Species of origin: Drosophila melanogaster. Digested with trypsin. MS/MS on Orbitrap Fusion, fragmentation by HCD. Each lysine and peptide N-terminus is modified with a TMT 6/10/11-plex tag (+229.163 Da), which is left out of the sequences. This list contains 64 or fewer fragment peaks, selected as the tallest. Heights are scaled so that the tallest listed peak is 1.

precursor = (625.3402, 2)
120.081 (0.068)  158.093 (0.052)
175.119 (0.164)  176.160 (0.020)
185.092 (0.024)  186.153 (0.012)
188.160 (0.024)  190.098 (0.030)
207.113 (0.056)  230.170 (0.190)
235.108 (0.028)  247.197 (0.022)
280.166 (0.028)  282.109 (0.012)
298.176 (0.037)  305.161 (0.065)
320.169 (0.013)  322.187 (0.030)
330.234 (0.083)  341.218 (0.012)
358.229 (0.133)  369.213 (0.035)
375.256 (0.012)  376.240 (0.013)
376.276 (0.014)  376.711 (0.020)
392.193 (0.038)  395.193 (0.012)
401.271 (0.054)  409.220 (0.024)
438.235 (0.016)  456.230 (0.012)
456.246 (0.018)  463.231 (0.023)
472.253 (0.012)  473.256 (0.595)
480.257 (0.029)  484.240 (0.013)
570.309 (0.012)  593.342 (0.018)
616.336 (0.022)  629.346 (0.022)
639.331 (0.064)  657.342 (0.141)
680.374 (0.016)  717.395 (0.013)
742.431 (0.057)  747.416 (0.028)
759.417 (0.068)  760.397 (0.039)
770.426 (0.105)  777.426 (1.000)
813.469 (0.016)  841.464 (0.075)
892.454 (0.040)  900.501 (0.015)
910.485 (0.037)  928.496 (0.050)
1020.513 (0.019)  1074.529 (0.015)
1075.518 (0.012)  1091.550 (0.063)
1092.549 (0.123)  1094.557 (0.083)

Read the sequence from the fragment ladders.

Precursor m/z = 625.3402, charge = 2+, neutral mass = 1248.666 Da.

The y ions, taken from the C-terminus, build up from water plus a proton (19.018):
y1 175.119: +156.101 = R
y2 322.187: +147.068 = F
y3 409.220: +87.033 = S
y4 480.257: +71.037 = A
y5 593.342: +113.085 = L/I
y6 680.374: +87.032 = S
y7 777.426: +97.052 = P
y8 892.454: +115.028 = D
Subtract the last y ion from the whole peptide (MH+): 357.22 = Q with the terminal +229.16

The b series is read from the N-terminus and starts from a proton (1.007):
b1 358.229: +357.222 = Q with the terminal +229.16
b2 473.256: +115.027 = D
b3 570.309: +97.053 = P
b4 657.342: +87.033 = S
b5 770.426: +113.084 = L/I
b6 841.464: +71.038 = A
b7 928.496: +87.032 = S
MH+ - H2O - last b ion: 303.17 = a gap that could be F + R

The peptide that matches is QDPSLASFR, with a calculated mass of 1248.667 Da. The ladders do not distinguish L from I.

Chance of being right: 0.99
Annotation:
| m/z | ion |
|---|---|
| 120.081 | Imm-F |
| 158.093 | y1-NH3 |
| 175.119 | y1 |
| 185.092 | int PS |
| 207.113 | int SF-CO |
| 230.170 | cleaved tag |
| 235.108 | int SF |
| 280.166 | int PSL-H2O |
| 298.176 | int PSL |
| 305.161 | y2-NH3 |
| 322.187 | y2 |
| 330.234 | a1 |
| 358.229 | b1 |
| 369.213 | int PSLA |
| 392.193 | y3-NH3 |
| 409.220 | y3 |
| 456.230 | b2-NH3 |
| 456.246 | int PSLAS |
| 463.231 | y4-NH3 |
| 473.256 | b2 |
| 480.257 | y4 |
| 570.309 | b3 |
| 593.342 | y5 |
| 616.336 | precursor-H2O²⁺ |
| 629.346 | a4 |
| 639.331 | b4-H2O |
| 657.342 | b4 |
| 680.374 | y6 |
| 742.431 | a5 |
| 759.417 | y7-H2O |
| 760.397 | y7-NH3 |
| 770.426 | b5 |
| 777.426 | y7 |
| 813.469 | a6 |
| 841.464 | b6 |
| 892.454 | y8 |
| 900.501 | a7 |
| 910.485 | b7-H2O |
| 928.496 | b7 |